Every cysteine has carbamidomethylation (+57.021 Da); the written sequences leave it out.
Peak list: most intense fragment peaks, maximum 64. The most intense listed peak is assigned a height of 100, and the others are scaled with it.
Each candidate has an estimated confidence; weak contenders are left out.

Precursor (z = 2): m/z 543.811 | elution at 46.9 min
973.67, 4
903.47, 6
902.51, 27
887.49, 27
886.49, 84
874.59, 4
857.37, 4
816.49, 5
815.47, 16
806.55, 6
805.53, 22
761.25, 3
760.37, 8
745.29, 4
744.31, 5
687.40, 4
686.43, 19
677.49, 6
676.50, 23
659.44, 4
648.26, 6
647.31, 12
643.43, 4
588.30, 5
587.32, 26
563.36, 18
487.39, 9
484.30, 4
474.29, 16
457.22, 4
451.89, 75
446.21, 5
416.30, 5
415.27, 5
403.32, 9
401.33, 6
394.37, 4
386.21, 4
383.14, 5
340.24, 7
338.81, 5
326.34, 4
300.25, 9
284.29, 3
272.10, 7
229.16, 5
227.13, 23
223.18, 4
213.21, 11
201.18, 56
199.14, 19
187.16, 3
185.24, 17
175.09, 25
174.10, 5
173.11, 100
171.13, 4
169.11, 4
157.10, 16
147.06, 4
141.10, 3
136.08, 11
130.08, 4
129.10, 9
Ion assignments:
y1-18 157.10
a2 173.11
y1 175.09
b2 201.18
b3 272.10
b4-18 383.14
y3-17 386.21
b4 401.33
y3 403.32
y4-17 457.22
y4 474.29
y5 587.32
y5 M+1 588.30
y6 686.43
y6 M+1 687.40
y7 815.47
y7 M+1 816.49
y8 886.49
y8 M+1 887.49
Putative IDs:
* TVAEVLAVER, confident, 99%
Mods: none
Molecular formula: C47H83N13O16
Calculated mass: 1085.6081 Da
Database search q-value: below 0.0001
Protein's organism: Mycolicibacterium smegmatis
Neutral mass: 1085.607 Da
Residues whose order the peaks leave open: T1-V2, V8-E9

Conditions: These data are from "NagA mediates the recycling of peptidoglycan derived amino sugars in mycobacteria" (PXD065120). The sample originates from Mycolicibacterium smegmatis. Experimental condition: material: whole cells; medium: Middlebrook 7H9; time: mid-exponential phase (OD600 0.8); genotype: wild type. The digest was prepared with trypsin. Measured on Orbitrap Fusion. The fragment scans are low resolution (about ±0.5 m/z).